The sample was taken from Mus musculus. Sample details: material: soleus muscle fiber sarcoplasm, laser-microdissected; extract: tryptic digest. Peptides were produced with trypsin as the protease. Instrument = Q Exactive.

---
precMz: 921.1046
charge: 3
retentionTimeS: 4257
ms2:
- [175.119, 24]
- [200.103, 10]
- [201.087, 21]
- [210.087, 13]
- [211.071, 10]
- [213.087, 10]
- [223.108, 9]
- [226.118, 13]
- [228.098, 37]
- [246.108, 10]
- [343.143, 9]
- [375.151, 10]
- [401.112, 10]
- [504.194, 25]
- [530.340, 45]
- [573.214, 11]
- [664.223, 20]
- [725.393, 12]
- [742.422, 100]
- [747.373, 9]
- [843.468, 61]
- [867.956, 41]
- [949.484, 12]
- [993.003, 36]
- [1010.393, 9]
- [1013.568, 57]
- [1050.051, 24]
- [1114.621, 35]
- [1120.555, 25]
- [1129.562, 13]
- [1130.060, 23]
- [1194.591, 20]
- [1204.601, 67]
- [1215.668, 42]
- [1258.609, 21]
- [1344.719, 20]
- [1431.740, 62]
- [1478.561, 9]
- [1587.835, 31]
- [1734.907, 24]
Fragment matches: 175.119 [y1 +R] | 530.340 [y4 +QVK] | 742.422 [y6 +PD] | 843.468 [y7 +T] | 1013.568 [y9 +GL] | 1114.621 [y10 +T] | 1215.668 [y11 +T] | 1344.719 [y12 +E] | 1431.740 [y13 +S] | 1587.835 [y15 +GV] | 1734.907 [y16 +F] | 867.956 [y16++] | 949.484 [y17++ +Y] | 993.003 [y18++ +S] | 1129.562 [y20++ +C(cam)L] | 1258.609 [y22++ +EE] | 246.108 [b2 +(cam)-ST] | 375.151 [b3 +E] | 504.194 [b4 +E] | 664.223 [b5 +C(cam)] | 725.393 [y6-NH3] | 1120.555 [y20-H2O++] | 228.098 [b2-H2O] | 213.087 [int(PD)] | 1130.060 [y20++ iso1]
Peptide call: (cam)-STEEC(cam)LSYFGVSETTGLTPDQVKR
Conf.: leaning, 75%